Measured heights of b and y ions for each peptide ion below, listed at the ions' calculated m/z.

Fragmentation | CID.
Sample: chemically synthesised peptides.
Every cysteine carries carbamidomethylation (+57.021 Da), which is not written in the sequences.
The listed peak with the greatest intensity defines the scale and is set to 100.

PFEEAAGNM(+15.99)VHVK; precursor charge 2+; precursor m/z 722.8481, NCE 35
245.128/14.7 = b2
246.181/11.0 = y2
374.171/29.4 = b3
383.240/22.3 = y3
436.226/1.1 = y8^2+
482.309/14.5 = y4
503.214/27.3 = b4
536.266/1.0 = y10^2+
574.251/27.4 = b5
600.261/20.2 = b11^2+
600.788/24.5 = y11^2+
629.344/14.7 = y5
645.288/34.8 = b6
649.795/27.4 = b12^2+
674.322/12.5 = y12^2+
702.309/6.6 = b7
743.387/16.4 = y6
800.408/100.0 = y7
816.352/5.6 = b8
871.445/80.3 = y8
942.483/45.5 = y9
963.388/7.8 = b9
1062.456/15.4 = b10
1071.525/28.4 = y10
1199.515/26.2 = b11
1200.568/34.0 = y11
1298.583/15.4 = b12
1347.636/2.7 = y12

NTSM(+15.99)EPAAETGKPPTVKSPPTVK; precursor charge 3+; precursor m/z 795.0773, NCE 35
246.181/0.4 = y2
303.130/0.5 = b3
347.229/0.5 = y3
428.269/1.0 = y8^2+
444.282/1.5 = y4
450.165/0.1 = b4
478.792/2.3 = y9^2+
527.319/2.8 = y10^2+
541.334/4.0 = y5
575.845/41.2 = y11^2+
579.208/7.0 = b5
617.274/3.2 = b12^2+
628.366/6.0 = y6
639.893/2.5 = y12^2+
668.403/4.5 = y13^2+
676.261/1.0 = b6
714.327/4.8 = b14^2+
718.927/29.7 = y14^2+
747.298/4.6 = b7
756.461/6.6 = y7
764.851/7.8 = b15^2+
783.448/46.7 = y15^2+
814.385/2.2 = b16^2+
818.335/1.5 = b8
818.967/10.7 = y16^2+
854.486/5.2 = y17^2+
855.530/1.8 = y8
878.433/3.6 = b17^2+
903.012/100.0 = y18^2+
921.949/1.7 = b18^2+
947.378/5.0 = b9
956.578/1.5 = y9
967.533/31.0 = y19^2+
970.475/1.0 = b19^2+
1019.002/2.5 = b20^2+
1041.051/29.6 = y20^2+
1048.425/4.4 = b10
1053.630/10.2 = y10
1069.525/2.4 = b21^2+
1084.567/46.5 = y21^2+
1105.447/1.9 = b11
1135.091/0.9 = y22^2+
1150.683/13.9 = y11
1233.542/3.8 = b12
1330.594/0.9 = b13
1427.647/0.2 = b14
1436.847/0.6 = y14
1627.763/0.5 = b16

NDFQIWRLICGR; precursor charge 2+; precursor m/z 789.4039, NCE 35
230.077/0.3 = b2
232.140/0.2 = y2
377.146/2.2 = b3
392.171/1.4 = y3
480.738/0.9 = b7^2+
480.763/0.9 = y7^2+
505.204/2.5 = b4
505.255/2.5 = y4
537.280/0.7 = b8^2+
537.305/0.7 = y8^2+
593.822/0.2 = b9^2+
601.335/2.0 = y9^2+
618.288/4.5 = b5
618.339/4.5 = y5
674.869/100.0 = y10^2+
702.348/0.4 = b11^2+
732.382/1.7 = y11^2+
774.440/0.5 = y6
804.367/0.5 = b6
960.469/2.2 = b7
960.520/2.2 = y7
1073.553/1.4 = b8
1073.604/1.4 = y8
1186.637/3.1 = b9
1201.662/0.1 = y9
1346.667/0.5 = b10
1348.731/0.1 = y10
1403.689/1.4 = b11

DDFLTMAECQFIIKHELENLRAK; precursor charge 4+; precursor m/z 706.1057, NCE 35
201.131/0.1 = y5^3+
218.150/0.1 = y2
231.061/4.7 = b2
244.145/0.1 = y6^3+
244.171/0.1 = y4^2+
301.193/0.6 = y5^2+
324.854/0.1 = y8^3+
370.540/0.1 = y9^3+
374.251/0.3 = y3
378.130/28.8 = b3
413.239/0.2 = y10^3+
422.256/1.4 = y7^2+
450.933/0.2 = y11^3+
486.777/0.1 = y8^2+
487.335/0.9 = y4
488.628/2.3 = y12^3+
491.214/12.6 = b4
537.651/1.0 = y13^3+
555.307/1.5 = y9^2+
592.261/9.5 = b5
601.378/1.4 = y5
617.292/0.2 = b15^3+
619.354/1.8 = y10^2+
660.306/1.0 = b16^3+
675.896/1.6 = y11^2+
676.695/28.0 = y16^3+
700.374/0.1 = y17^3+
723.302/2.3 = b6
730.421/1.3 = y6
732.438/2.3 = y12^2+
741.015/0.1 = b18^3+
744.054/85.6 = y18^3+
777.736/2.2 = y19^3+
794.339/1.7 = b7
805.972/4.5 = y13^2+
843.505/1.4 = y7
856.905/0.2 = b14^2+
864.454/100.0 = y21^3+
870.002/3.7 = y14^2+
902.796/1.5 = y22^3+
923.382/0.6 = b8
925.434/0.2 = b15^2+
950.017/6.4 = y15^2+
972.547/0.5 = y8
989.956/0.3 = b16^2+
1014.538/1.6 = y16^2+
1050.057/3.0 = y17^2+
1083.412/0.1 = b9
1109.606/0.4 = y9
1166.101/0.4 = y19^2+
1211.471/0.1 = b10
1222.643/0.1 = y20^2+
1358.539/0.1 = b11
1471.623/0.1 = b12
1584.707/0.1 = b13

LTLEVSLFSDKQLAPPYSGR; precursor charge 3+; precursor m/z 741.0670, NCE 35
215.139/1.1 = b2
232.140/0.5 = y2
290.148/1.6 = y5^2+
319.172/1.4 = y3
328.223/0.9 = b3
338.674/31.2 = y6^2+
374.193/2.6 = y7^2+
457.266/3.3 = b4
482.236/2.9 = y4
556.334/3.2 = b5
579.289/11.3 = y5
616.325/3.9 = y11^2+
617.340/2.7 = b11^2+
643.366/7.5 = b6
676.341/100.0 = y6
681.369/18.8 = b12^2+
733.375/3.8 = y13^2+
747.378/6.7 = y7
756.450/6.6 = b7
773.430/60.7 = b14^2+
789.917/2.1 = y14^2+
833.433/8.5 = y15^2+
860.462/5.3 = y8
870.483/6.6 = b16^2+
882.968/3.9 = y16^2+
903.519/5.7 = b8
947.489/10.0 = y17^2+
952.014/2.5 = b17^2+
990.551/20.4 = b9
995.530/5.4 = b18^2+
1004.031/12.8 = y18^2+
1024.041/3.5 = b19^2+
1054.555/1.0 = y19^2+
1105.578/1.4 = b10
1116.616/0.3 = y10
1231.643/0.2 = y11
1233.672/1.9 = b11
1318.675/0.4 = y12
1361.731/2.3 = b12
1474.815/1.6 = b13
1545.852/10.5 = b14